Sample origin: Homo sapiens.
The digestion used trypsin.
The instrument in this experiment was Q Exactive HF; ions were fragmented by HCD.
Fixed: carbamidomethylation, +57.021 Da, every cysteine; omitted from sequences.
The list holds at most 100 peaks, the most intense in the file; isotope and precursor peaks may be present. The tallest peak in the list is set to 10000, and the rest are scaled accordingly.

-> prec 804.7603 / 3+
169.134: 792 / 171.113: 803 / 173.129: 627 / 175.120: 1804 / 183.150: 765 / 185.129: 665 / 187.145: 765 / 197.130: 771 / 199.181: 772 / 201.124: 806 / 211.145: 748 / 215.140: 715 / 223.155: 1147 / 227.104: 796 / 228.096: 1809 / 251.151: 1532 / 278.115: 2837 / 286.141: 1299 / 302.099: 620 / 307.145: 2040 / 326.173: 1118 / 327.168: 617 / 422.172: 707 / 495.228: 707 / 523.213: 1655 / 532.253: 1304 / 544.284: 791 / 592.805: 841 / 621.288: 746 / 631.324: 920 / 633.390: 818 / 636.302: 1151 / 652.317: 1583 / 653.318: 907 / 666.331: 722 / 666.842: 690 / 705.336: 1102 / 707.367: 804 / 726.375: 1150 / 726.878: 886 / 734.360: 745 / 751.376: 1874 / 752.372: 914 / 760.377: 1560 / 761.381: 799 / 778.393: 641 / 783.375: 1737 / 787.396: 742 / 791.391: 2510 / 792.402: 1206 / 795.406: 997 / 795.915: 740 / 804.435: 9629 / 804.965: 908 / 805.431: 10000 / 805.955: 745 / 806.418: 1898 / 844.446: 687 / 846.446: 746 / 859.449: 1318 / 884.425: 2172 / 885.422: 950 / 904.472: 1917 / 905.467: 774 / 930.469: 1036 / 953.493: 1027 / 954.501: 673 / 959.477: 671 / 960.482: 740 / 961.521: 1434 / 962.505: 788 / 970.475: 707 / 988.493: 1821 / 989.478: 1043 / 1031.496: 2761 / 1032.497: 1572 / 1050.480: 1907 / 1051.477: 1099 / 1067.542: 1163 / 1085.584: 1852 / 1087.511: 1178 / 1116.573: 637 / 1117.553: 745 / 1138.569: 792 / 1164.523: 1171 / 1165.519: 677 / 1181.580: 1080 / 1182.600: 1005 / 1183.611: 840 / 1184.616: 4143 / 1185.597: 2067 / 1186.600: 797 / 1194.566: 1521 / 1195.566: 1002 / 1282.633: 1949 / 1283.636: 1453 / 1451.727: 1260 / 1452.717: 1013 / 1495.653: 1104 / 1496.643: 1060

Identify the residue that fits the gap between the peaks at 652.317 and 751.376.
The separation is 99.059, consistent with valine (V) at residue mass 99.068.

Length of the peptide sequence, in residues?
The peptide is 21 residues long.

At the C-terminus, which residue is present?
K, that is, lysine.

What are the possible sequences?
  HLANTDVPIPTHYFVVLTSCK - very high

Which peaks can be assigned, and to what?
{"223.155": "a2", "251.151": "b2", "307.145": "y2", "495.228": "y4", "652.317": "b6", "653.318": "b6 iso1", "707.367": "y6", "726.375": "y12++", "726.878": "y12++ iso1", "734.360": "b7-NH3", "751.376": "b7", "795.406": "b14-NH3++", "844.446": "b15-H2O++", "961.521": "b9", "1116.573": "y9", "1451.727": "y12"}

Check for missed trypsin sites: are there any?
None.

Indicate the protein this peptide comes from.
Ectonucleotide pyrophosphatase/phosphodiesterase family member 3 (ENPP3, O14638), residues 768 to 788.

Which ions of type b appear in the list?
b2, b6, b7 and b9.